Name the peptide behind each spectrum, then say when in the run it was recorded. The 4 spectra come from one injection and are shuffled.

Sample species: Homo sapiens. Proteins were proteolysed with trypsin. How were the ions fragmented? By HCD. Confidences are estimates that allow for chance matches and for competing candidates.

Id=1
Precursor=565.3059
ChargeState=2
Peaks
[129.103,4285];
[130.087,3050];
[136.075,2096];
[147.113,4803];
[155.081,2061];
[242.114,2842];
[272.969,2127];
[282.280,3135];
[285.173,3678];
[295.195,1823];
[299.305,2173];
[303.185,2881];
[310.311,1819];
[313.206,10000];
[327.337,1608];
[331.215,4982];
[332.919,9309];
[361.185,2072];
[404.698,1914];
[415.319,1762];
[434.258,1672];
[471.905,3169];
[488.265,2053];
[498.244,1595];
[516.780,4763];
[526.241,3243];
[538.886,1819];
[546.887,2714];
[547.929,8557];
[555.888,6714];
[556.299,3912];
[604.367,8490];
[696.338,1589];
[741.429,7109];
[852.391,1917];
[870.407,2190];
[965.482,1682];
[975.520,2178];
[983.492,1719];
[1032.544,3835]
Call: PGSFHGLSSLK
Match probability: 0.99
Other contenders: none close
Peaks accounted for: y1-H2O = 129.103, y1-NH3 = 130.087, y1 = 147.113, b2 = 155.081, b3 = 242.114, y4 = 434.258, y9^2 = 488.265, a5 = 498.244, y10^2 = 516.780, b5 = 526.241, parent-H2O^2 = 556.299, y6 = 604.367, b7 = 696.338, y7 = 741.429, b9-H2O = 852.391, b9 = 870.407, b10-H2O = 965.482, y9 = 975.520, b10 = 983.492, y10 = 1032.544
Eluted at 69.1 min

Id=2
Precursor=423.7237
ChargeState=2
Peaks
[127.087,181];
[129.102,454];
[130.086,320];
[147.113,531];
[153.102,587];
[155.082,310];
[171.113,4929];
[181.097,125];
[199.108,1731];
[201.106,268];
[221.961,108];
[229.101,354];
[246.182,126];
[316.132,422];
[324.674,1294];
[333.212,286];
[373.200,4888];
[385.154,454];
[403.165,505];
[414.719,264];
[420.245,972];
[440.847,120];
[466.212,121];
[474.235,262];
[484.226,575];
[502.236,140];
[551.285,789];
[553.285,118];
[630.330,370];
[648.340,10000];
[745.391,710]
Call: TPPMSSVK
Match probability: 0.99
Other contenders: none close
Peaks accounted for: y1-H2O = 129.102, y1-NH3 = 130.086, y1 = 147.113, a2 = 171.113, b2-H2O = 181.097, b2 = 199.108, internal-PM-CO = 201.106, internal-PM = 229.101, y2 = 246.182, internal-PMS = 316.132, y6^2 = 324.674, y3 = 333.212, y7^2 = 373.200, internal-PMSS = 403.165, parent-H2O^2 = 414.719, y4 = 420.245, internal-PMSSV = 502.236, y5 = 551.285, y6-H2O = 630.330, y6 = 648.340, y7 = 745.391
Eluted at 15.3 min

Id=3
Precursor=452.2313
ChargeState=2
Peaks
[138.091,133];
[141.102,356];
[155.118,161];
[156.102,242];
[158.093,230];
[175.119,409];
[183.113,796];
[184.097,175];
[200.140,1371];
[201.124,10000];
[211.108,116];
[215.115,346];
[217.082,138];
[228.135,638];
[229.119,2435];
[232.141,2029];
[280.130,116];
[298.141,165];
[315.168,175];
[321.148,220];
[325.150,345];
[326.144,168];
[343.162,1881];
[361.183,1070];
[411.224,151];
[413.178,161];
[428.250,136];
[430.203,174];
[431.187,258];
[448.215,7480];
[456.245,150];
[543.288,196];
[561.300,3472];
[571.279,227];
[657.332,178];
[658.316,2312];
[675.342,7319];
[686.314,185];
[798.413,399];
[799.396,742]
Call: DLNISEGR
Match probability: 0.99
Other contenders: none close
Peaks accounted for: y1-NH3 = 158.093, y1 = 175.119, internal-LN-CO = 200.140, a2 = 201.124, b2-H2O = 211.108, y2-NH3 = 215.115, internal-SE = 217.082, internal-LN = 228.135, b2 = 229.119, y2 = 232.141, a3 = 315.168, b3-H2O = 325.150, b3 = 343.162, y3 = 361.183, a4 = 428.250, y4-H2O = 430.203, y4-NH3 = 431.187, y4 = 448.215, b4 = 456.245, y5 = 561.300, y6-H2O = 657.332, y6-NH3 = 658.316, y6 = 675.342
Eluted at 26.3 min

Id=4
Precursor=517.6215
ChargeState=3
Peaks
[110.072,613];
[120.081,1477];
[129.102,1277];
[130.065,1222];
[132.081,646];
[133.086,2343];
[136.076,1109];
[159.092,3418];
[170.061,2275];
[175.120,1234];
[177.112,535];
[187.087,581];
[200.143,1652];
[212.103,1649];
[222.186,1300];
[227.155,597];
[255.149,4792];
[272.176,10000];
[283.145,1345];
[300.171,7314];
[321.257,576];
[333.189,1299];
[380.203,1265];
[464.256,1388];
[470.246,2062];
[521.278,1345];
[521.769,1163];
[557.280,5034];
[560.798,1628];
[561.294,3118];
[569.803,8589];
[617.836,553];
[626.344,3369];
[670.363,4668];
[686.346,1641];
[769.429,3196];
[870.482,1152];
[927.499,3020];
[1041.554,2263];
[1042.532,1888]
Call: WLLPNGTVLSHASR
Match probability: 0.99
Other contenders: none close
Peaks accounted for: imm(H) = 110.072, imm(W) = 159.092, y1 = 175.120, internal-PN = 212.103, a2 = 272.176, b2 = 300.171, y3 = 333.189, y11^3 = 380.203, y9^2 = 464.256, y4 = 470.246, y10^2 = 521.278, y5 = 557.280, y11-H2O^2 = 560.798, y11-NH3^2 = 561.294, y11^2 = 569.803, y12-NH3^2 = 617.836, y12^2 = 626.344, y6 = 670.363, y7 = 769.429, y8 = 870.482, y9 = 927.499, y10 = 1041.554
Eluted at 62.4 min